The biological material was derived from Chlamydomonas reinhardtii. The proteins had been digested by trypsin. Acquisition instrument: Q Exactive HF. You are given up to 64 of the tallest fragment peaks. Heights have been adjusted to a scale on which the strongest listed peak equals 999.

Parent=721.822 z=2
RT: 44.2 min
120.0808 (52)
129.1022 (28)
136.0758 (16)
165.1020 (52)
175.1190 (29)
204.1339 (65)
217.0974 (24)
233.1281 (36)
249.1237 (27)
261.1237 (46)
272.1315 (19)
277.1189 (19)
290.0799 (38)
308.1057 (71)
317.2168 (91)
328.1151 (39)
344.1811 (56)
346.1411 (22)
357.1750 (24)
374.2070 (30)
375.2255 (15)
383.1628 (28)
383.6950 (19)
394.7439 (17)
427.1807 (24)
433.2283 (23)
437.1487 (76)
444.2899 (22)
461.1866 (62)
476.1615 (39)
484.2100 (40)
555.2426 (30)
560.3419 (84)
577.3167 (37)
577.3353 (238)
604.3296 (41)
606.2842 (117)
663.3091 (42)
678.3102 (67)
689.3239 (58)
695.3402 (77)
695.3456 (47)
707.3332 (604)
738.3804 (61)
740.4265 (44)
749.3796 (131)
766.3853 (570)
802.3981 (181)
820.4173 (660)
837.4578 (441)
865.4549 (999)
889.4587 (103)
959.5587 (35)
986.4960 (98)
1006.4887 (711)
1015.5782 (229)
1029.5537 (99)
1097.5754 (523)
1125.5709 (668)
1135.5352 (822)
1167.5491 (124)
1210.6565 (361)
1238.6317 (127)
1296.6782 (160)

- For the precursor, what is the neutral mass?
  Take the m/z, subtract 1.00728, multiply what remains by 2, and you get 1441.629 Da.

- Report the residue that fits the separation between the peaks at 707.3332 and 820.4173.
  Gap of 113.0841 observed, consistent with residue mass 113.0841 for leucine or isoleucine (L/I).

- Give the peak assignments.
  175.12 -> y1, 606.28 -> y5, 707.33 -> y6, 820.42 -> y7, 1006.49 -> y8, 1135.54 -> y9, 308.11 -> b2, 437.15 -> b3, 272.13 -> y2-17, 689.32 -> y6-18, 802.40 -> y7-18, 476.16 -> int(C[+57.0215]EW), 120.08 -> imm(F)

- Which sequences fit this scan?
  FC[+57.0215]EWITSTENR, probability 99%

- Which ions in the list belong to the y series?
  y1, y5, y6, y7, y8 and y9.

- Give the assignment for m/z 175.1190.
  The peak at m/z 175.1190 belongs to y1, i.e. the last residue (R), charge 1+.

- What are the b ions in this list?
  b2 and b3.

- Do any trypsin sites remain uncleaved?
  No missed sites.